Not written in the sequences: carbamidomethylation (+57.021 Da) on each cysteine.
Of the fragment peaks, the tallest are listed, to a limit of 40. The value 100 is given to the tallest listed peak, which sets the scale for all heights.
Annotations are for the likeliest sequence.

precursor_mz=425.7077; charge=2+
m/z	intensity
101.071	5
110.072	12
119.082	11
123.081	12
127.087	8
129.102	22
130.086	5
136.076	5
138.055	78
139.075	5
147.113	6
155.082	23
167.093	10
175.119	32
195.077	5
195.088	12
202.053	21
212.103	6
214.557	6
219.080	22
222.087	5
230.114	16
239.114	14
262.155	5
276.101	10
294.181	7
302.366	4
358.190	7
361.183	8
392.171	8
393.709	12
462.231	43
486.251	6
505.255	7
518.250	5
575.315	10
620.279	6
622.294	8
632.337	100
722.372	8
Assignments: 155.082 b2-CH4SO, 175.119 y1, 212.103 b3-CH4SO, 219.080 b2, 276.101 b3, 361.183 y3, 393.709 p-CH4SO++, 462.231 y4, 575.315 y5, 632.337 y6
Rank 1: AM(ox)GITADR
How sure: firm
Chemical formula: C33H59N11O13S | Bonds covered: 5 of 7 | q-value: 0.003 | Species: Legionella pneumophila

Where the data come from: The analysed material came from Legionella pneumophila. The digesting enzyme was trypsin. Instrument: Q Exactive; fragmentation: HCD.